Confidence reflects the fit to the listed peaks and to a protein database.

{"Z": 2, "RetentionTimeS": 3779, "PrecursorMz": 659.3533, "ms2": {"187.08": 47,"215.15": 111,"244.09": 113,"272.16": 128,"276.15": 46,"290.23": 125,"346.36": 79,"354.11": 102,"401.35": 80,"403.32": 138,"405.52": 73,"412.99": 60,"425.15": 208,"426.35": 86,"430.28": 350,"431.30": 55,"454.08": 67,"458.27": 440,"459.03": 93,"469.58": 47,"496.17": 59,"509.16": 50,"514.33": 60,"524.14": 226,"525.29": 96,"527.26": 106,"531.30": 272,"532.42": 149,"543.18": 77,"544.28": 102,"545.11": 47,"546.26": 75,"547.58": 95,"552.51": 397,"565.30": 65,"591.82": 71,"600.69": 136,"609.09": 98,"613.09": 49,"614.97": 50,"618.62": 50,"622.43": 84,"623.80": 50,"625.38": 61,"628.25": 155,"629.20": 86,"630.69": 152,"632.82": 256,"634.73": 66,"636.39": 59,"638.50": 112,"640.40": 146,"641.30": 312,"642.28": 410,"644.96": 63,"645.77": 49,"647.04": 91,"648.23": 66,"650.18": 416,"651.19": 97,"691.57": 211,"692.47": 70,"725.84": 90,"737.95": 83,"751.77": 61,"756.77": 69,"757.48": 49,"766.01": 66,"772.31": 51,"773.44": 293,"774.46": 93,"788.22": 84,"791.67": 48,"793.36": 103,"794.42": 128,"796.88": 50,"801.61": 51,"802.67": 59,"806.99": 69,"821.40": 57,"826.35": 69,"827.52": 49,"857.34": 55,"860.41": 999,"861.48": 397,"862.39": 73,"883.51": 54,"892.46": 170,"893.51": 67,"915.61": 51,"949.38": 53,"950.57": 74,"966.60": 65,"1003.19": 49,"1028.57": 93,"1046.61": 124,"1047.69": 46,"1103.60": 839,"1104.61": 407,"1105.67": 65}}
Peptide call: TLGWSIEQIDR
Match probability: 99%
Elemental formula: C58H92N16O19; Cleavages seen: 8 of 10; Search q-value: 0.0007
Peak annotations: {"a2": 187.08, "b2": 215.15, "a3": 244.09, "b3": 272.16, "y2": 290.23, "y3": 403.32, "a4": 430.28, "b4": 458.27, "y4-NH3": 514.33, "b5-H2O": 527.26, "y4": 531.30, "y9++": 552.51, "y10++": 609.09, "b6-H2O": 640.40, "prec-H2O++": 650.18, "y6": 773.44, "y6 M+1": 774.46, "y7": 860.41, "y7 M+1": 861.48, "b8": 915.61, "b9": 1028.57, "y8": 1046.61, "y8 M+1": 1047.69, "y9": 1103.60, "y9 M+1": 1104.61}

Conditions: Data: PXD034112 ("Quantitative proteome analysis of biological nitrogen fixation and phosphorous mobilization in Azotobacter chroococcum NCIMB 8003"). Sample details: organism: Azotobacter chroococcum; strain: NCIMB 8003; material: cells. Digested with trypsin. Spectra were acquired by CID fragmentation; the instrument was Orbitrap Fusion. Fragment masses are of low resolution, good to about 0.5 m/z.